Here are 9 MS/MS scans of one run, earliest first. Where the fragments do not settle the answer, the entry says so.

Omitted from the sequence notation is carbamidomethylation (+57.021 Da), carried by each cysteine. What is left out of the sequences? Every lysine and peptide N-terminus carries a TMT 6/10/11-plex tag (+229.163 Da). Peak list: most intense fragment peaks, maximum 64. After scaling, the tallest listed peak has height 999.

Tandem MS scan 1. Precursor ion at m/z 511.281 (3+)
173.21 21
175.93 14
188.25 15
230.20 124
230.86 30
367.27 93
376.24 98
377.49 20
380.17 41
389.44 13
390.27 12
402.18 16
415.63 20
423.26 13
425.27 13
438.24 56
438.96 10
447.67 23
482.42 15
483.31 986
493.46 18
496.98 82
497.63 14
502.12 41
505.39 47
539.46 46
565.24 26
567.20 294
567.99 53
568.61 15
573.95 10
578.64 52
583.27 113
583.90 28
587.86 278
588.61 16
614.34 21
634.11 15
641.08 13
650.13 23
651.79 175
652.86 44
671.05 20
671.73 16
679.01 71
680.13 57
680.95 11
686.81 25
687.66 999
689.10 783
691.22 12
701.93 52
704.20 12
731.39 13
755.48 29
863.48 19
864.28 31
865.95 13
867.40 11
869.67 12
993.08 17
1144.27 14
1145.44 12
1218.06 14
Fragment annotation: none
Assignment: unknown

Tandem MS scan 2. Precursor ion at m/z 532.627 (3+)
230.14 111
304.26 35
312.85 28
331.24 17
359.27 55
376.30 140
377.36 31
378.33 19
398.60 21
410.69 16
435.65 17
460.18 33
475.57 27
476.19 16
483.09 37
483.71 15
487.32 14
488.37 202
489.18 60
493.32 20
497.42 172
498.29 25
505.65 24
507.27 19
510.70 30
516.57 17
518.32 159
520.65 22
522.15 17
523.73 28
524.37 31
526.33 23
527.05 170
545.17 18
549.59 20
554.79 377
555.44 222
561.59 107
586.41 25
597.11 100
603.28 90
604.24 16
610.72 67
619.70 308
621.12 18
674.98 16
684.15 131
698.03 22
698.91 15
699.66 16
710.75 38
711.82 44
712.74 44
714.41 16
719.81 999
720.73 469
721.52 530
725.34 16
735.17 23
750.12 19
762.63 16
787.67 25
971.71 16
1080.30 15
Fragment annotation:
mz,ion
554.79,y8++
619.70,y9++
488.37,b2
497.42,b7++
376.30,y1
561.59,b8++
603.28,y3
489.18,b2 M+1
460.18,a2
377.36,y1 M+1
475.57,y2
586.41,y3-NH3
526.33,y7++
604.24,y3 M+1
Assignment: EEGPVTEQVK with a sodium ion in place of a proton (+21.982 Da); the site is not settled
Confidence: fairly high, 90%

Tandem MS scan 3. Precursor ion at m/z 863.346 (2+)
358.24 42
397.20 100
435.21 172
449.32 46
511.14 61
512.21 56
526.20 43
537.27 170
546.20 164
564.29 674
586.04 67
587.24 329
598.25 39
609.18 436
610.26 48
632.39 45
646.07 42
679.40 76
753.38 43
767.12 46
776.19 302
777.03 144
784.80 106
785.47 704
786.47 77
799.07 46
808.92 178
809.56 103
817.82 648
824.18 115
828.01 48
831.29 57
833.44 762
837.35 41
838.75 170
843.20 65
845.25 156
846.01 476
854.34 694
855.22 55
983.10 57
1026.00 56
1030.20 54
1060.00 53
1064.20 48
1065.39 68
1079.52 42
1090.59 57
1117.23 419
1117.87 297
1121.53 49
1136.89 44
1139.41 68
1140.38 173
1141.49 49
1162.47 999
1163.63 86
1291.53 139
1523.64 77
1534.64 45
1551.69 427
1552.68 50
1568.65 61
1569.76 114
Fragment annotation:
mz,ion
1162.47,b8
854.34,prec-H2O++
564.29,y4
609.18,b4
1551.69,b11
1117.23,y8
435.21,y3
546.20,y4-H2O
1291.53,b9
1163.63,b8 M+1
1523.64,a11
679.40,y5
1552.68,b11 M+1
610.26,b4 M+1
1534.64,b11-NH3
358.24,b2
Assignment: GANDFMCDEMER, carrying a sodium ion in place of a proton (+21.982 Da) at an undetermined site
Confidence: fairly high, 90%

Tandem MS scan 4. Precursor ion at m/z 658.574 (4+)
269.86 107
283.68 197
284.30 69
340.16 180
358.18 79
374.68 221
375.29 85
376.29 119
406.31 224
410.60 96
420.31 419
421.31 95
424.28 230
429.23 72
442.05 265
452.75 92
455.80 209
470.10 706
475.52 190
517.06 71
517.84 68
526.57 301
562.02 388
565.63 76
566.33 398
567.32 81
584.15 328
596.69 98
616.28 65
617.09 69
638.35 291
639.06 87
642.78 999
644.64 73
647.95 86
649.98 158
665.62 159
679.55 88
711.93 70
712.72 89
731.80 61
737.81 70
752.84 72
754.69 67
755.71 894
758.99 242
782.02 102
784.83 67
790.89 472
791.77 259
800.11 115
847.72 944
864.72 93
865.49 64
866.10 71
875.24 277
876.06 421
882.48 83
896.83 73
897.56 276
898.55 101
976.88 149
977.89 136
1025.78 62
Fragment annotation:
mz,ion
847.72,y12++
755.71,y10++
470.10,b6++
790.89,y11++
420.31,b5++
566.33,b3
562.02,b8++
526.57,b7++
638.35,y3
442.05,y5++
758.99,y17+++
283.68,b3++
475.52,y2
340.16,b4++
976.88,y14++
376.29,y1
800.11,b12++
782.02,y11-H2O++
679.55,b4
882.48,y5
567.32,b3 M+1
896.83,y13++
429.23,b2
711.93,y9++
Assignment: QAHLCVLASNCDEPM(+15.99)YVK and a sodium ion in place of a proton (+21.982 Da), position not fixed by the fragments
Confidence: fairly high, 90%

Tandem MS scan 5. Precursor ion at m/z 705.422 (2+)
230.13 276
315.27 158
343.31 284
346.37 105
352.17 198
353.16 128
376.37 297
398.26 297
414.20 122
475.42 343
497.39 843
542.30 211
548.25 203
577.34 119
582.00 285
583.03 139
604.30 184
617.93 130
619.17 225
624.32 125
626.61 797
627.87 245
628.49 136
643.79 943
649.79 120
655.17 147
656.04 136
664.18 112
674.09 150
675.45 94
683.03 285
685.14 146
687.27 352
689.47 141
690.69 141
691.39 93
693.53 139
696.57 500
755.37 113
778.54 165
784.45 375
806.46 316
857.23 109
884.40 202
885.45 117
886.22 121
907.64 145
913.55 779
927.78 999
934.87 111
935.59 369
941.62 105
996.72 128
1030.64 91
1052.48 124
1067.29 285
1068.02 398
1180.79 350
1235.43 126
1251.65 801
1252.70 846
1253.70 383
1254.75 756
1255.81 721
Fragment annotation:
mz,ion
626.61,y3
696.57,prec-H2O++
784.45,b5
935.59,b6
475.42,y2
376.37,y1
343.31,b1
542.30,b3
315.27,a1
996.72,y6
414.20,b2
755.37,y4
Assignment: IAQLEEVK with a sodium ion in place of a proton (+21.982 Da) (unlocalised)
Confidence: fairly high, 90%

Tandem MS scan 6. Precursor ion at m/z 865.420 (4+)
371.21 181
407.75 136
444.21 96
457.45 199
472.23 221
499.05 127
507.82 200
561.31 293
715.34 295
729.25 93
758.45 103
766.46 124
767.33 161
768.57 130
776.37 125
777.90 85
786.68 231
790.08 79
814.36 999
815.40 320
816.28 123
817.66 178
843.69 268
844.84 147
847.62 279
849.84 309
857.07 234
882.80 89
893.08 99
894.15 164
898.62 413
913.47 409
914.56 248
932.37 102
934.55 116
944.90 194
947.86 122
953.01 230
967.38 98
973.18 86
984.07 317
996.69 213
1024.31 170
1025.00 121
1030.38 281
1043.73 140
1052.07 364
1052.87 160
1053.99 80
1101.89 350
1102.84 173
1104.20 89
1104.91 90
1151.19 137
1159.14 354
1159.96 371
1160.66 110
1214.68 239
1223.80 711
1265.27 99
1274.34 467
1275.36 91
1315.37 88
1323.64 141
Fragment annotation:
mz,ion
814.36,b6
913.47,b7
1052.07,y18++
1159.14,y20++
1101.89,y19++
815.40,b6 M+1
715.34,b5
561.31,b3
843.69,y14++
914.56,b7 M+1
472.23,y4
944.90,y16++
371.21,y3
894.15,y15++
766.46,y6
758.45,y12++
Assignment: ESDPGVVTQDVNTTTAVLQNENEYMTPVR + a sodium ion in place of a proton (+21.982 Da) (site open)
Confidence: fairly high, 90%

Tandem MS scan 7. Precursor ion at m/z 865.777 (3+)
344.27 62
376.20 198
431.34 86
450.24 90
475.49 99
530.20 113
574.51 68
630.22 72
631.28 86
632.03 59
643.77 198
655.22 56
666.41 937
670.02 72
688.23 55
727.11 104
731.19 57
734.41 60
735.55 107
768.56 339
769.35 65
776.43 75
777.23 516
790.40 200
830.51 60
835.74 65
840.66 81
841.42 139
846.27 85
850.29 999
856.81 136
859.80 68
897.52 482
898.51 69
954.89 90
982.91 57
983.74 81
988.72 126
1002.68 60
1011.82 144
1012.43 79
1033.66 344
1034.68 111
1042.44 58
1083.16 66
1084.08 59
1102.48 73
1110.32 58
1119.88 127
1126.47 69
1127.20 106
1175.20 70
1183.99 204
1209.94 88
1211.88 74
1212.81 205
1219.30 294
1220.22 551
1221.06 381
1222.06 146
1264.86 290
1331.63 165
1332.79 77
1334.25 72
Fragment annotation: none
Assignment: unassigned

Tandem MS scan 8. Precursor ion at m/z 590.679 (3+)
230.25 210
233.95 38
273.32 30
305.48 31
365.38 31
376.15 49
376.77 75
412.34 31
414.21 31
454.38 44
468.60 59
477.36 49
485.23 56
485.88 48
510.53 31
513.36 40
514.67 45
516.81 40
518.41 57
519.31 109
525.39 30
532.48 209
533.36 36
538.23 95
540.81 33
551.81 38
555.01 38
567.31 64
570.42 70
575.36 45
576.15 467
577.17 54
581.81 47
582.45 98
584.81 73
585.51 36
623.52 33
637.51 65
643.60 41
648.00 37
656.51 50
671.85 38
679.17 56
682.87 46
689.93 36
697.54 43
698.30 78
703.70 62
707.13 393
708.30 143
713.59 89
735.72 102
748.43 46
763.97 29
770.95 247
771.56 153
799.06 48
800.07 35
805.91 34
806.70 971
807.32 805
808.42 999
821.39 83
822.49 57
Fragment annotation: none
Assignment: unidentified

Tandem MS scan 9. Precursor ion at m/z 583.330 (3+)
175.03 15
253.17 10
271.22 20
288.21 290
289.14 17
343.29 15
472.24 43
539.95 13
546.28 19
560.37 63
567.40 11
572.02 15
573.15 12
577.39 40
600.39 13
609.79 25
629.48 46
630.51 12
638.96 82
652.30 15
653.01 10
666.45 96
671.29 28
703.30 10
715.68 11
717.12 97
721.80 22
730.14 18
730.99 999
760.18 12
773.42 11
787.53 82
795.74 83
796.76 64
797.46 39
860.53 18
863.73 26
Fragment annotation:
mz,ion
730.99,b11++
288.21,y2
666.45,b10++
638.96,y11++
787.53,b12++
560.37,b8++
629.48,y5
472.24,b2
577.39,prec-H2O+++
671.29,b4
609.79,b9++
721.80,b11-H2O++
630.51,y5 M+1
Assignment: LEQALSPEVLELR and a sodium ion in place of a proton (+21.982 Da), position not fixed by the fragments
Confidence: fairly high, 90%

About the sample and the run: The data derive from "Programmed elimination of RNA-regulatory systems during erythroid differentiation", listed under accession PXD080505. The study's record names Homo sapiens and Mus musculus. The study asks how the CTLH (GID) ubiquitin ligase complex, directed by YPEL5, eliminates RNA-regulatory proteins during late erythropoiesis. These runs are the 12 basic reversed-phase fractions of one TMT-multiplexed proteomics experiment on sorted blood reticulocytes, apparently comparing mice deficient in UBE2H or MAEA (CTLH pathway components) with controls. Conditions of this sample: material: sorted blood reticulocytes; method: TMT multiplexed, SPS-MS3 with FAIMS; fraction: BPRP fraction 05. Protein cleavage by trypsin. Ions fragmented via CID. Fragment m/z values are accurate only to about 0.5.